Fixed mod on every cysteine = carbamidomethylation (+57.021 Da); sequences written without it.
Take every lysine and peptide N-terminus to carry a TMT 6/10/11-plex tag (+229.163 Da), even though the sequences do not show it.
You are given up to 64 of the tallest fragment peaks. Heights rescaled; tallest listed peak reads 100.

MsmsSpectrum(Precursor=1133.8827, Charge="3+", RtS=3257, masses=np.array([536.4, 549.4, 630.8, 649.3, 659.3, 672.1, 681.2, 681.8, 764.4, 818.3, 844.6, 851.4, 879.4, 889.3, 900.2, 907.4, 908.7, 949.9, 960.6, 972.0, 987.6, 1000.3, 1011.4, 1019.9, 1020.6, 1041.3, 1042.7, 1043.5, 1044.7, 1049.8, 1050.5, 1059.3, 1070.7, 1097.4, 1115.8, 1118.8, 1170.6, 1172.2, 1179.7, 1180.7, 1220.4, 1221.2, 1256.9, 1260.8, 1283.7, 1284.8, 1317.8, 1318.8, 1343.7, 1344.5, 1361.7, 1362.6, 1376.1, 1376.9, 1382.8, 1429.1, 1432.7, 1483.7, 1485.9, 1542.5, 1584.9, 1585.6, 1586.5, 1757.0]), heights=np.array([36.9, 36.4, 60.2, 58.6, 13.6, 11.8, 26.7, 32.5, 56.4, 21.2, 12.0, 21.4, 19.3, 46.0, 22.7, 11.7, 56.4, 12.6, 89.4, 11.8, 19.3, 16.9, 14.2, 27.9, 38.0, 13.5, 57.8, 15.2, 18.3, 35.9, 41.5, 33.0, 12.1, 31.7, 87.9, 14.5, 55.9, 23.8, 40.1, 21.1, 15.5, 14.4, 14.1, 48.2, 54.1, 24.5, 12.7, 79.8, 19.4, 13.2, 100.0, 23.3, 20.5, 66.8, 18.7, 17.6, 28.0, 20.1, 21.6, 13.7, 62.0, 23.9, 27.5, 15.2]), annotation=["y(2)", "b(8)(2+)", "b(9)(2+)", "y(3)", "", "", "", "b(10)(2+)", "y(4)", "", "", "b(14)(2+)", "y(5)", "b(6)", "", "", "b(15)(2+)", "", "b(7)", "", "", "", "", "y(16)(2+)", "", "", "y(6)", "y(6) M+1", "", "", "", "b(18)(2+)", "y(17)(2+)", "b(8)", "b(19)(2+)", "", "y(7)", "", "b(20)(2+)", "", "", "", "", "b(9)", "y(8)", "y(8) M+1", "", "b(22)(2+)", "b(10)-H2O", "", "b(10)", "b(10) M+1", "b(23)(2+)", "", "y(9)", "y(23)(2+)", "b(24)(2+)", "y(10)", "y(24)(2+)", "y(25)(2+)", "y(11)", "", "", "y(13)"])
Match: SLNNCAAHYTPNAGDTTVLQYDDICK
Reliability: 99%
Also possible: none in contention
Mods: only the fixed ones | Molecular formula: C139[13C]8H229N37[15N]2O49S2 | Monoisotopic mass: 3398.6277 Da | Error: -0.4 ppm | Intensity explained: 71% | Bonds covered: 20 of 25 | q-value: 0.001 | Neutral mass: 3398.626 Da | Peptide ends: one end was not made by the enzyme | Stretches of unproven order: N4-A6, P11-A13, C25-K26

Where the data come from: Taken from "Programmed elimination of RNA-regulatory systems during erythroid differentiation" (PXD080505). Species listed for the study: Homo sapiens and Mus musculus. Recorded for this sample: material: sorted blood reticulocytes; method: TMT multiplexed, SPS-MS3 with FAIMS; fraction: BPRP fraction 01. Digestion protease: trypsin. The method of fragmentation was CID. Fragments were measured at unit resolution, so match them within 0.5 m/z.